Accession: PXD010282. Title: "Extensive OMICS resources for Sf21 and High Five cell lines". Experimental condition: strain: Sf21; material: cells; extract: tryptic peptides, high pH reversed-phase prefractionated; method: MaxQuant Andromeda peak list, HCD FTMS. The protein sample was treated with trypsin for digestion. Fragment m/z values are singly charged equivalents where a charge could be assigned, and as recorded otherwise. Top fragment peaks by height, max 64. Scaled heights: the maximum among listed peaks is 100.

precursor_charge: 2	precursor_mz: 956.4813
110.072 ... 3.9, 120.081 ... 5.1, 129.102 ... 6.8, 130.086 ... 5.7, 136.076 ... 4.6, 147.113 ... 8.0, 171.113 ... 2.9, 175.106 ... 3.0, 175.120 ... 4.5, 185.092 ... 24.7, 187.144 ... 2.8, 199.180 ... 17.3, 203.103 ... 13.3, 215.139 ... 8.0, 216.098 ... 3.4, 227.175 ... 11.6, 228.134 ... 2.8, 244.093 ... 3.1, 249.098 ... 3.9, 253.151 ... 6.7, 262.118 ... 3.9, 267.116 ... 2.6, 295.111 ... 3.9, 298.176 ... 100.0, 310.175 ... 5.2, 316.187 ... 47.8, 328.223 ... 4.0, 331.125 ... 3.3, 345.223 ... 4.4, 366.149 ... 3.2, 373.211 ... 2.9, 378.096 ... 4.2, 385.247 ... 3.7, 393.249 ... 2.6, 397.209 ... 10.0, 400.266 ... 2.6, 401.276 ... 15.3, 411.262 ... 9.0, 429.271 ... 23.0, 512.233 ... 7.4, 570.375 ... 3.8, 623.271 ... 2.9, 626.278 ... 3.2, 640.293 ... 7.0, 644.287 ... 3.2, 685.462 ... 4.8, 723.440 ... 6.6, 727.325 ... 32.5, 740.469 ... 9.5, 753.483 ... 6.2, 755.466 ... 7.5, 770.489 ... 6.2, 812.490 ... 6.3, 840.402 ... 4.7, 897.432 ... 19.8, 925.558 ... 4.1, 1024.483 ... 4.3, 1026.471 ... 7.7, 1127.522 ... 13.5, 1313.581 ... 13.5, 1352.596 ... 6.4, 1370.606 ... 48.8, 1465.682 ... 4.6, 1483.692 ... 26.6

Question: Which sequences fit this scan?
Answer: TTLIIGGETEGISQDSYK
Match probability: 99%

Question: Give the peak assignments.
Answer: 147.113 -> y1, 310.175 -> y2, 397.209 -> y3, 512.233 -> y4, 640.293 -> y5, 727.325 -> y6, 840.402 -> y7, 897.432 -> y8, 1026.471 -> y9, 1127.522 -> y10, 1313.581 -> y12, 1370.606 -> y13, 1483.692 -> y14, 203.103 -> b2, 316.187 -> b3, 429.271 -> b4, 129.102 -> y1-H2O, 130.086 -> y1-NH3, 623.271 -> y5-NH3, 1352.596 -> y13-H2O, 1465.682 -> y14-H2O, 185.092 -> b2-H2O, 298.176 -> b3-H2O, 411.262 -> b4-H2O, 175.106 -> a2, 401.276 -> a4, 171.113 -> int(IG), 187.144 -> int(TL-CO), 199.180 -> int(LI-CO), 215.139 -> int(TL), 216.098 -> int(SQ), 227.175 -> int(LI), 228.134 -> int(IGG), 244.093 -> int(QD), 328.223 -> int(TLI), 331.125 -> int(SQD), 136.076 -> Y immonium

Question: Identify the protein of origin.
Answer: rRNA methyltransferase 3, mitochondrial (LOC118267085, A0A9R0EII2, Spodoptera frugiperda), residues 361 to 378; number of other genes with the same peptide: 1.

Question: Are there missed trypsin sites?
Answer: There are none.